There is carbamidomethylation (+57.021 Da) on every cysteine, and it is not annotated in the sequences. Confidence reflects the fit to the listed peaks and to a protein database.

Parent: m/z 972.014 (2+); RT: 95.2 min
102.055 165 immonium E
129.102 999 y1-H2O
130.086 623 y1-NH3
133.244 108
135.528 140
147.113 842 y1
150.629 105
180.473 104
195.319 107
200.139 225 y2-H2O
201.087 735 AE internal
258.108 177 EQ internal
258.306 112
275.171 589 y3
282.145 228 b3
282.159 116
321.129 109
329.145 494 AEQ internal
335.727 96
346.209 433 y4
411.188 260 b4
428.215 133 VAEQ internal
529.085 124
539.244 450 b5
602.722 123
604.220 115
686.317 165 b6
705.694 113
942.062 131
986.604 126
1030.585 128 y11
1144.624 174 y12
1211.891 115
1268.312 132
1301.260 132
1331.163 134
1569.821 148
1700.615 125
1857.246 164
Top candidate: (pyro)-QVAEQFLNMRGGLGLAGAK
Est. probability: 0.99
Modified residues: cyclisation to pyroglutamate on the N-terminus; Calculated monoisotopic mass: 1942.0095 Da; Backbone bonds with an ion: 9 of 18; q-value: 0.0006; Taxon: Mus musculus; Precursor neutral mass: 1942.013 Da; Stretches of unproven order: Q1-A3, M9-L15, G17-A18

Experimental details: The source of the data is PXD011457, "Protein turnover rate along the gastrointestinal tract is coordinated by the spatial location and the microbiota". The material is from Mus musculus. The sample: fraction: SAX fraction pH 3. Proteolysis: trypsin. Acquired with HCD fragmentation.